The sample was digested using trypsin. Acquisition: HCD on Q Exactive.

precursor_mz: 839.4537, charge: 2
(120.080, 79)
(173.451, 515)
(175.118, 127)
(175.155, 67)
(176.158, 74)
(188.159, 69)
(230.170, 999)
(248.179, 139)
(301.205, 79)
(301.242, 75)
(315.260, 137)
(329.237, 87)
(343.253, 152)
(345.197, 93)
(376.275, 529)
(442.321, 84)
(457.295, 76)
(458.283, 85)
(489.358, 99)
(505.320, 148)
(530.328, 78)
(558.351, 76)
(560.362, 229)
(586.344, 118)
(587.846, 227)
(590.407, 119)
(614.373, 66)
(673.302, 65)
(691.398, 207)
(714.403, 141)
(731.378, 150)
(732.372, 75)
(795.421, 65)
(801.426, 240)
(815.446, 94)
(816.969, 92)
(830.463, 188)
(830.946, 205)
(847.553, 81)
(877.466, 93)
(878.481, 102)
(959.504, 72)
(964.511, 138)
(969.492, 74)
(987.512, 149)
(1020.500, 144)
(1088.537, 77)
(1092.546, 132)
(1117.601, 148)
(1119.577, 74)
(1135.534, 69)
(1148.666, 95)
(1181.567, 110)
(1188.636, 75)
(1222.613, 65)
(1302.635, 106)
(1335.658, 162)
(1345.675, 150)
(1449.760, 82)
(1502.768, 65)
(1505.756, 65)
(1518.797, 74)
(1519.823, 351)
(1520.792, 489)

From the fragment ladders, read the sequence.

Precursor record: m/z 839.4537 | charge 2+ | neutral mass 1676.893 Da.

Take water plus a proton (19.018) as the start and read the y series from the C-terminus:
y1 376.275: +357.257 = K(+229.16)
y2 505.320: +129.045 = E
y3 691.398: +186.078 = W
y4 877.466: +186.068 = W
y5 964.511: +87.045 = S
y? 1335.658: +371.147 = an unread stretch
What remains between the final y ion and the whole peptide (MH+)? 342.24 = L/I with the terminal +229.16

b ladder as read from the N-terminus, with a proton (1.007) as the base:
b1 343.253: +342.246 = L/I with the terminal +229.16
b2 457.295: +114.042 = N
b3 586.344: +129.049 = E
b4 714.403: +128.059 = Q
b5 801.426: +87.023 = S
b6 987.512: +186.086 = W
b8 1302.635: +315.123 = a gap (could be E + W, in either order)
From the final b ion to the whole peptide (MH+ minus water): 357.25 = K(+229.16)

The match is (+229.16)-LNEQSWWEK(+229.16) (calculated mass 1676.893 Da). Note that the steps do not separate L from I.

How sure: 0.99
Ions assigned:
m/z 230.170: whole tag
m/z 315.260: a1
m/z 343.253: b1
m/z 376.275: y1
m/z 457.295: b2
m/z 505.320: y2
m/z 558.351: a3
m/z 586.344: b3
m/z 691.398: y3
m/z 714.403: b4
m/z 801.426: b5
m/z 830.463: parent-H2O++
m/z 830.946: parent-NH3++
m/z 877.466: y4
m/z 964.511: y5
m/z 969.492: b6-H2O
m/z 987.512: b6
m/z 1092.546: y6
m/z 1302.635: b8
m/z 1335.658: y8